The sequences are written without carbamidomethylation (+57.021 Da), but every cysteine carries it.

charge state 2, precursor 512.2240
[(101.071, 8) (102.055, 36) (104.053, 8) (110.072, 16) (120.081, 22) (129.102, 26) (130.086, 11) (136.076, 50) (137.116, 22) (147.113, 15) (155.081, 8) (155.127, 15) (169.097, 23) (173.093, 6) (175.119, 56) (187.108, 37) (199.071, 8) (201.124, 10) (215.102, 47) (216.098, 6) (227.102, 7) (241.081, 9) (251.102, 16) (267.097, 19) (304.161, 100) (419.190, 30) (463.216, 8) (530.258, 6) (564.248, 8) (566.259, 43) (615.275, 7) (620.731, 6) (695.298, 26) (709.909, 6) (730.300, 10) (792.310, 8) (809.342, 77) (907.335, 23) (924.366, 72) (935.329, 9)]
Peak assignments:
175.119 y1 +R
304.161 y2 +Q(deam)
419.190 y3 +D
566.259 y4 +F
695.298 y5 +E
809.342 y6 +N
924.366 y7 +D
215.102 b2 +VD
792.310 y6-NH3
907.335 y7-NH3
187.108 a2
102.055 imm(E)
120.081 imm(F)
Peptide candidates:
- VDNEFDQ(deam)R, secure
Mods: deamidation on Q7; Formula: C42H62N12O18; Intensity explained: 63%; Backbone bonds with an ion: 7 of 7; Protein's organism: Homo sapiens; Measured neutral mass: 1022.433 Da; Order taken from the database: none

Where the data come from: Origin (species): Homo sapiens. Conditions of this sample: material: formalin-fixed paraffin-embedded tumor tissue; clinical group: diffuse large B-cell lymphoma; mixed: patient tumor and super-SILAC cell line standard; extract: tryptic peptides, strong anion exchange fractionation. Protein cleavage by trypsin. Fragmentation = HCD.